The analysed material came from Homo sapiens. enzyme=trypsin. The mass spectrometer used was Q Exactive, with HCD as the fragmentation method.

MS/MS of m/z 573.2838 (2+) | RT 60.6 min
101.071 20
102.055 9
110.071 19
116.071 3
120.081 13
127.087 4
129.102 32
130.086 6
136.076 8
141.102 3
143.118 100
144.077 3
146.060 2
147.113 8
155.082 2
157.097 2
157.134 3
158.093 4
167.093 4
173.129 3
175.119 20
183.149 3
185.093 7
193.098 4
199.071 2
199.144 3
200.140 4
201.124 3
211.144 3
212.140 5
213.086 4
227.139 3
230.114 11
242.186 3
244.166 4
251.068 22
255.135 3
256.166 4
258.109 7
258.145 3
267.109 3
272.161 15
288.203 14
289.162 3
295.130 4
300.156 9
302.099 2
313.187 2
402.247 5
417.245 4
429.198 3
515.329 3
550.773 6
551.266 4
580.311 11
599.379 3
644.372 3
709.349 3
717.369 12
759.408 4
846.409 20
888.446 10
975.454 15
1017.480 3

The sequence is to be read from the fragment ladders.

With m/z 573.2838 and charge 2+, the precursor has a neutral mass of 1144.553 Da.

y series, read from the C-terminus, starting from water plus a proton (19.018):
y1 175.119: +156.101 = R
y2 288.203: +113.084 = L/I
y3 417.245: +129.042 = E
y4 580.311: +163.066 = Y
y5 717.369: +137.058 = H
y6 846.409: +129.040 = E
y7 975.454: +129.045 = E
Spacing between the final y ion and MH+: 170.11 = L/I with the terminal +57.02

The b series goes from the N-terminus, and its starting value is a proton (1.007):
b2 300.156: +299.149 = tentatively L/I + W, order unknown
b3 429.198: +129.042 = E

The matched peptide reads [Carbamidomethyl]-LEEHYELR and has a calculated mass of 1144.551 Da. Telling L from I takes more than these masses.

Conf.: 0.90
Annotation:
immonium E	102.055
immonium H	110.071
immonium Y	136.076
a1+	143.118
y1-NH3+	158.093
y1+	175.119
EH internal	267.109
a2+	272.161
y2+	288.203
b2+	300.156
y3+	417.245
b3+	429.198
y4+	580.311
y5+	717.369
y6+	846.409
y7+	975.454